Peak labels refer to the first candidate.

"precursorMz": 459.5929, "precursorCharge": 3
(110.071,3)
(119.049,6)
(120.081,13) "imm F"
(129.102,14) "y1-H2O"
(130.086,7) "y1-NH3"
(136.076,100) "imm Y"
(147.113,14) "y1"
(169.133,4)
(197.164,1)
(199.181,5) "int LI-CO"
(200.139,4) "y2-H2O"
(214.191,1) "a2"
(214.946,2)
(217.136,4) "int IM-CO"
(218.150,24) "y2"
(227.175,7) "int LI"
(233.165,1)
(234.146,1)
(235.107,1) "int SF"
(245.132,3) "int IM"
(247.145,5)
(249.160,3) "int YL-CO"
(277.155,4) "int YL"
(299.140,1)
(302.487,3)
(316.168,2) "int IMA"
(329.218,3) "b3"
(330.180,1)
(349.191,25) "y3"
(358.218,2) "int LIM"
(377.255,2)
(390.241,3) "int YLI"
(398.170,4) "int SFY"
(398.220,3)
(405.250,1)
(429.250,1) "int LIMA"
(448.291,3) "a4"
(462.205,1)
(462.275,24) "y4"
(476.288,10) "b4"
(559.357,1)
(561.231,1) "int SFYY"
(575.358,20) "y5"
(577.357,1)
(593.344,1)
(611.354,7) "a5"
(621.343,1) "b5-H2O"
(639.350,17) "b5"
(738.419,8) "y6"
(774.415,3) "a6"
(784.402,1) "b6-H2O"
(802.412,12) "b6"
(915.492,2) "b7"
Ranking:
1) KLSFYYLIMAK, probability 0.99
Formula: C68H105N13O15S
Theoretical neutral mass: 1375.7574 Da
Share of listed intensity explained: 90%
Cleavages seen: 8 of 10
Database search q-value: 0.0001
Observed mass: 1375.757 Da
Stretches of unproven order: K1-S3

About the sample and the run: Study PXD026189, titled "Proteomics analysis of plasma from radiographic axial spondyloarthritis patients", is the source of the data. The sample comes from Homo sapiens. Plasma depleted of six abundant proteins (Hu6 affinity cartridge), short SDS-PAGE migration, single band excised, trypsin digestion, label-free LC-MS/MS on Q Exactive HF. Recorded for this sample: material: depleted plasma; time: baseline; treatment: none (pre-treatment); clinical group: axial spondyloarthritis, non-responder. Proteolysis: trypsin. Source instrument: Q Exactive HF.